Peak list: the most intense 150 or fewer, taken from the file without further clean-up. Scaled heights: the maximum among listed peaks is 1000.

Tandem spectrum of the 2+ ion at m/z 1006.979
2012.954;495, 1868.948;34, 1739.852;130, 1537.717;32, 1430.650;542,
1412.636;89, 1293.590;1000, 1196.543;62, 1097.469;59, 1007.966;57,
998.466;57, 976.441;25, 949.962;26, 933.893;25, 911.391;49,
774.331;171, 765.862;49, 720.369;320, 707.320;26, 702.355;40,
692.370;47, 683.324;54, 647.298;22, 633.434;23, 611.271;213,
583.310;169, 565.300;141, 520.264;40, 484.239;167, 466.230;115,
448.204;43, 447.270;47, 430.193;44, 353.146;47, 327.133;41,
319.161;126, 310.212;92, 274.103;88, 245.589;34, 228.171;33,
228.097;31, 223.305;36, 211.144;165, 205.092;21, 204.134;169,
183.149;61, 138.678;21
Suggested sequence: DGTPLVHPVWHYYEDGK [very high, 99%]
PTMs: none; Formula: C94H129N23O27; Calculated mass: 2011.9428 Da; Intensity explained: 91%; Bonds covered: 12 of 16; Protein's organism: Nitrososphaera viennensis
Fragment ions:
- 183.149: int PL-CO
- 204.134: y2
- 211.144: int PL
- 274.103: b3
- 310.212: int PLV
- 319.161: y3
- 327.133: int YY
- 353.146: b4-H2O
- 430.193: y4-H2O
- 447.270: int PLVH
- 448.204: y4
- 466.230: b5-H2O
- 484.239: b5
- 520.264: int HPVW
- 565.300: b6-H2O
- 583.310: b6
- 611.271: y5
- 647.298: y10^2
- 692.370: a7
- 702.355: b7-H2O
- 707.320: y11-NH3^2
- 720.369: b7
- 774.331: y6
- 911.391: y7
- 998.466: precursor-NH3^2
- 1097.469: y8
- 1196.543: y9
- 1293.590: y10
- 1412.636: y11-H2O
- 1430.650: y11
- 1739.852: y14
- 2012.954: precursor

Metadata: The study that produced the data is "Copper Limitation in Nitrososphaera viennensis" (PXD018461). The biological source of the sample is Nitrososphaera viennensis EN76. Digestion of the proteins employed trypsin. Measured on Q Exactive Plus. Fragment peaks have been charge-reduced to 1+ wherever their charge could be determined.